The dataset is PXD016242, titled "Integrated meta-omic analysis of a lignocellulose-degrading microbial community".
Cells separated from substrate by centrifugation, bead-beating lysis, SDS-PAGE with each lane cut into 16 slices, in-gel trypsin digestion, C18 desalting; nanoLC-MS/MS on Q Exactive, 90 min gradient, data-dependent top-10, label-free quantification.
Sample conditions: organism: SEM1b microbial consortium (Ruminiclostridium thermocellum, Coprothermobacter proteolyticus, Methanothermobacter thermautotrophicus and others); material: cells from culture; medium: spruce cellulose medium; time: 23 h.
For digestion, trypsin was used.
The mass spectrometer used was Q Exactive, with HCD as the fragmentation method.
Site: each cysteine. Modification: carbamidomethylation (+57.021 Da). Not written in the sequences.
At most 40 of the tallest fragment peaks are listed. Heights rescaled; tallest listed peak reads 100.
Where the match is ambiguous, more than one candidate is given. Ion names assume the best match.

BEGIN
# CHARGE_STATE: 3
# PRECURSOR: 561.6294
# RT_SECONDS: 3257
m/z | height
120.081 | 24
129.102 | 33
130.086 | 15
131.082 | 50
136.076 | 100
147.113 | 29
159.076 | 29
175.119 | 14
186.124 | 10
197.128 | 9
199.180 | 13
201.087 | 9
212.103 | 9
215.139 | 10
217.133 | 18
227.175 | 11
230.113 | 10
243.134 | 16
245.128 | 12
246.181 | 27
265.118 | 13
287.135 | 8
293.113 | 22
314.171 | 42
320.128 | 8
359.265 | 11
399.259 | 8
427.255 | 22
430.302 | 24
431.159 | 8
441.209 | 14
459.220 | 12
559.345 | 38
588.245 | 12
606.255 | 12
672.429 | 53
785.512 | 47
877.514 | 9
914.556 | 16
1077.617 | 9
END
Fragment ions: 136.076: Imm-Y, 672.429: y6, 131.082: a2, 785.512: y7, 314.171: int(LEA), 559.345: y5, 129.102: y1-H2O, 159.076: b2, 147.113: y1, 246.181: y2, 430.302: y4, 427.255: int(ILEA), 293.113: int(YE), 243.134: int(EI), 914.556: y8, 130.086: y1-NH3, 441.209: b5-H2O, 199.180: int(IL-CO), 265.118: int(YE-CO), 459.220: b5, 588.245: b6-H2O, 606.255: b6, 359.265: y3, 227.175: int(IL), 230.113: int(QT), 215.139: int(EI-CO), 212.103: int(QT-H2O), 201.087: int(EA), 1077.617: y9, 320.128: int(TAM(ox)), 287.135: b3
Candidate: SAQTAM(ox)YEILEALVK (confidence 99%)
Mods: oxidation on M6 | Theoretical neutral mass: 1681.8597 Da | Error: +4.0 ppm | Matched intensity: 87% | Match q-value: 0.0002 | From protein: Isoleucine--tRNA ligase (ileS, A3DDJ3) | Location: 747-761